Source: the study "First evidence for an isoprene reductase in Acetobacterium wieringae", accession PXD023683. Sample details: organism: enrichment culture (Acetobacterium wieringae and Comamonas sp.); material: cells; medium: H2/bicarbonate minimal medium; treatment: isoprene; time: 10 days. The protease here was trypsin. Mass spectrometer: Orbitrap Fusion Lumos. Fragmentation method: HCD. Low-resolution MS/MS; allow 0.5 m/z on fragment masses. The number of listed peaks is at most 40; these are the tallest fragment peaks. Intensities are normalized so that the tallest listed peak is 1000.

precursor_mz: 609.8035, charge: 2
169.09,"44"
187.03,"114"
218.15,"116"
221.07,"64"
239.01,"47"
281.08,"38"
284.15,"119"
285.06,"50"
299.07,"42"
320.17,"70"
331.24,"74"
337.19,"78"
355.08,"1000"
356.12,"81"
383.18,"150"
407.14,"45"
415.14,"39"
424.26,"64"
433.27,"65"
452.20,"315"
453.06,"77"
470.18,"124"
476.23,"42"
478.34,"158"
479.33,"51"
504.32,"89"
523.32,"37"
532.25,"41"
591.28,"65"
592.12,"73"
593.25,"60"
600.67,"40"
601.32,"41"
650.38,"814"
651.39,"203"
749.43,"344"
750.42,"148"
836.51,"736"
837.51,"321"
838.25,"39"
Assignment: [-17.0265]-QGDVSVGDFLAK
Posterior probability: 99%
Formula: C54H83N13O19; Precursor error: -0.3 ppm; Share of listed intensity explained: 78%; Neutral mass: 1217.592 Da; Residues the ladder does not order: Q1-G2, G7-D8, A11-K12
Annotation:
355.08 → a4
650.38 → y6
836.51 → y8
749.43 → y7
837.51 → y8 isotope
452.20 → b5-H2O
651.39 → y6 isotope
478.34 → y4
383.18 → b4
750.42 → y7 isotope
470.18 → b5
284.15 → b3
218.15 → y2
453.06 → b5-H2O isotope
331.24 → y3
479.33 → y4 isotope
169.09 → b2